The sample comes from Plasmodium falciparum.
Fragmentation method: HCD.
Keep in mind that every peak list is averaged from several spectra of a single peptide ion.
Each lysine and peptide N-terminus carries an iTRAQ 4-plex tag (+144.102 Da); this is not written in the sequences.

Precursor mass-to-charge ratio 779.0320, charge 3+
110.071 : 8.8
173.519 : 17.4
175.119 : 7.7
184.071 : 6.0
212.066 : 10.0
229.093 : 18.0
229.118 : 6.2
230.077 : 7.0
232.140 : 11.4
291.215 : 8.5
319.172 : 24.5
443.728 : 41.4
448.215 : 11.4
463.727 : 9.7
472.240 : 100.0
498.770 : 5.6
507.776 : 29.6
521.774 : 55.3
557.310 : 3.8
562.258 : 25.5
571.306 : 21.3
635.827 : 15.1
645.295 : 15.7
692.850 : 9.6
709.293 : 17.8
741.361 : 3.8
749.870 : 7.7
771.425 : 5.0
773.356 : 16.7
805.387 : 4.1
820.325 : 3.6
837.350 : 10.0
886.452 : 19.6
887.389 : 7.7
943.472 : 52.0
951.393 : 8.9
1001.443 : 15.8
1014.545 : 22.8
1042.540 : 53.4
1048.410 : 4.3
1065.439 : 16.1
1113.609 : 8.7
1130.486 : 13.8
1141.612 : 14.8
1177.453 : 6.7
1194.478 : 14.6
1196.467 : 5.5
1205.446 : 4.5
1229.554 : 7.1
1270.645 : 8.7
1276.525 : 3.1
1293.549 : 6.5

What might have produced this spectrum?
RIENNDGVVENNQM[Oxidation]NESGR
How sure: 0.99

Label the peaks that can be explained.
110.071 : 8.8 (n/a)
173.519 : 17.4 (n/a)
175.119 : 7.7 (y_1)
184.071 : 6.0 (n/a)
212.066 : 10.0 (n/a)
229.093 : 18.0 (int(NN))
229.118 : 6.2 (int(VE))
230.077 : 7.0 (int(ND))
232.140 : 11.4 (y_2)
291.215 : 8.5 (n/a)
319.172 : 24.5 (y_3)
443.728 : 41.4 (b_6^2+)
448.215 : 11.4 (y_4)
463.727 : 9.7 (b_7-NH3^2+)
472.240 : 100.0 (b_7^2+)
498.770 : 5.6 (n/a)
507.776 : 29.6 (n/a)
521.774 : 55.3 (b_8^2+)
557.310 : 3.8 (n/a)
562.258 : 25.5 (y_5)
571.306 : 21.3 (b_9^2+)
635.827 : 15.1 (b_10^2+)
645.295 : 15.7 (y_6-CH4SO)
692.850 : 9.6 (b_11^2+)
709.293 : 17.8 (y_6)
741.361 : 3.8 (b_12-NH3^2+)
749.870 : 7.7 (b_12^2+)
771.425 : 5.0 (b_5)
773.356 : 16.7 (precursor-NH3^3+)
805.387 : 4.1 (b_13-NH3^2+)
820.325 : 3.6 (y_7-NH3)
837.350 : 10.0 (y_7)
886.452 : 19.6 (b_6)
887.389 : 7.7 (y_8-CH4SO)
943.472 : 52.0 (b_7)
951.393 : 8.9 (y_8)
1001.443 : 15.8 (y_9-CH4SO)
1014.545 : 22.8 (a_8)
1042.540 : 53.4 (b_8)
1048.410 : 4.3 (y_9-NH3)
1065.439 : 16.1 (y_9)
1113.609 : 8.7 (a_9)
1130.486 : 13.8 (y_10-CH4SO)
1141.612 : 14.8 (b_9)
1177.453 : 6.7 (y_10-NH3)
1194.478 : 14.6 (y_10)
1196.467 : 5.5 (n/a)
1205.446 : 4.5 (n/a)
1229.554 : 7.1 (y_11-CH4SO)
1270.645 : 8.7 (b_10)
1276.525 : 3.1 (y_11-NH3)
1293.549 : 6.5 (y_11)

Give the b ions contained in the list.
b5, b6, b7, b8, b9, b10, b11 and b12.